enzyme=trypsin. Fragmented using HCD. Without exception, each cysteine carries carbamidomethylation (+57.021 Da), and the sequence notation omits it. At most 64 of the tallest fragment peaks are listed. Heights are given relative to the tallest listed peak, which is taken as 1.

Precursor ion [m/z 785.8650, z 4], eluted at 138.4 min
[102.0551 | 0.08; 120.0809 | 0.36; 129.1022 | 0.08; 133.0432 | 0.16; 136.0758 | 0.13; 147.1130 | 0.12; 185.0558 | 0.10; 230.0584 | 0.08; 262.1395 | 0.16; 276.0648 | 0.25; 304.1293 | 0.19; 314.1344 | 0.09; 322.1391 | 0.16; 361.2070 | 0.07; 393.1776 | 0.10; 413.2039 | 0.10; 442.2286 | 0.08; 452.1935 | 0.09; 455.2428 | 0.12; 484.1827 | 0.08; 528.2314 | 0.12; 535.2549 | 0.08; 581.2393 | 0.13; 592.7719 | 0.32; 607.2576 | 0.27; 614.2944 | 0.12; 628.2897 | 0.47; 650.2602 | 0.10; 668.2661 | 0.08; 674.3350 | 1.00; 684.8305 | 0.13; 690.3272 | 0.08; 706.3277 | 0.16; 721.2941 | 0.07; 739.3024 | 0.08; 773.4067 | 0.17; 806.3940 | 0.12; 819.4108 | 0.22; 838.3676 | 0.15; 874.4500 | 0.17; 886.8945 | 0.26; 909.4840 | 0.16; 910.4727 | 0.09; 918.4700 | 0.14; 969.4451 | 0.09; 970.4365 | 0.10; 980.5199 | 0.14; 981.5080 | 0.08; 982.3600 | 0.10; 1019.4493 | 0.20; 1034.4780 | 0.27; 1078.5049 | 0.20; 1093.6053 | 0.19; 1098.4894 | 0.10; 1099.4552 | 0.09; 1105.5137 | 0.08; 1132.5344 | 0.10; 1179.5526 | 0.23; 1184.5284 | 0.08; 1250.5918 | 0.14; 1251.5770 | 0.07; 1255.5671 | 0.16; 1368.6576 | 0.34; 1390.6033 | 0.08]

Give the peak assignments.
102.0551  imm(E)
129.1022  y1-H2O
133.0432  a1
147.1130  y1
262.1395  y2
276.0648  b2
314.1344  PTD internal
361.2070  y3
413.2039  VPTD internal
452.1935  PPPC internal
484.1827  PPCE internal
528.2314  PTDVD internal
535.2549  b10²⁺
581.2393  PPPCE internal
592.7719  b11²⁺
628.2897  b12²⁺
668.2661  PPPCES internal
674.3350  y6
684.8305  b13²⁺
773.4067  y7
838.3676  y15²⁺
874.4500  y8
886.8945  y16²⁺
970.4365  b9
1034.4780  y9
1105.5137  y10
1184.5284  b11
1255.5671  b12
1368.6576  b13
1390.6033  b26²⁺

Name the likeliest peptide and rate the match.
CDPDAARAIVDALPPPCESACTVPTDVDK, 99%

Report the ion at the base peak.
Assignment for m/z 674.3350: y6, i.e. the last 6 residues (PTDVDK), charge 1+.

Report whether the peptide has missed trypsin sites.
The sequence shows 1: after R7.